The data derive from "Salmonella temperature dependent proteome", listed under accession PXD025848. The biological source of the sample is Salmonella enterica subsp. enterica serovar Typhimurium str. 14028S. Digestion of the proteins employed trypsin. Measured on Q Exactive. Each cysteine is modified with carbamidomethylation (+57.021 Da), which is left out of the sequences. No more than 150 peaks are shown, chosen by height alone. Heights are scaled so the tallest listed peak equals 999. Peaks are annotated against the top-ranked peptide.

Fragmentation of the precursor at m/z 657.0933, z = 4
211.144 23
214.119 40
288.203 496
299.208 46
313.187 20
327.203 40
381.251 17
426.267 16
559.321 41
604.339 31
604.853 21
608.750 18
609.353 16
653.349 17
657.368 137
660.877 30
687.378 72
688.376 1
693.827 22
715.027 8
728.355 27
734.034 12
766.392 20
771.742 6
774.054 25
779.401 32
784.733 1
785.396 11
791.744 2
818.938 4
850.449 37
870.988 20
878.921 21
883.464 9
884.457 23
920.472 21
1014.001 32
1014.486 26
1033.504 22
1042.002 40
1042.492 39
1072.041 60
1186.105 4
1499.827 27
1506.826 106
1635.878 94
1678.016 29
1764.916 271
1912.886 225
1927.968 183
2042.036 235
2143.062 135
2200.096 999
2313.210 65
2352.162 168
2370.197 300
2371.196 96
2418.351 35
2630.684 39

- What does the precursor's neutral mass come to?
  2624.344 Da = 4 × (m/z − 1.00728).

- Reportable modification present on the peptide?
  The answer is no.

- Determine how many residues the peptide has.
  Number of residues: 23.

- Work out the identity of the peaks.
  2200.096 y18, 288.203 y2, 2370.197 y20, 1764.916 y14, 2042.036 y16, 1927.968 y15, 2352.162 y20-18, 2143.062 y17, 1506.826 y12, 2371.196 y20 13C, 1635.878 y13, 687.378 y6, 2313.210 y19, 1072.041 y17^2, 559.321 y5, 214.119 internal-GVG, 327.203 internal-GVGL, 779.401 b14-17^2, 604.339 y10^2, 660.877 y11^2, 920.472 b16^2, 313.187 b4, 426.267 b5, 734.034 y18^3, 715.027 y17^3, 771.742 y19^3, 688.376 y6 13C

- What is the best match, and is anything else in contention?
  VGVGLGTNYEEWLRQHVQGVDIR
Conf.: very high

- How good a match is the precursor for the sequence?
  The calculated m/z equals 657.0938; accordingly, the error equals -0.7 ppm.

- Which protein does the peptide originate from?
  L-cystine-binding protein TcyJ (fliY, A0A0F6B2T6, Salmonella typhimurium), residues 152 to 174; it is shared, with other genes numbering 6.

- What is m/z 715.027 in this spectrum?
  Peak m/z 715.027 -> y17^3: the last 17 residues (TNYEEWLRQHVQGVDIR), charge 3+.

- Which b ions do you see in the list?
  b4, b5 and b16.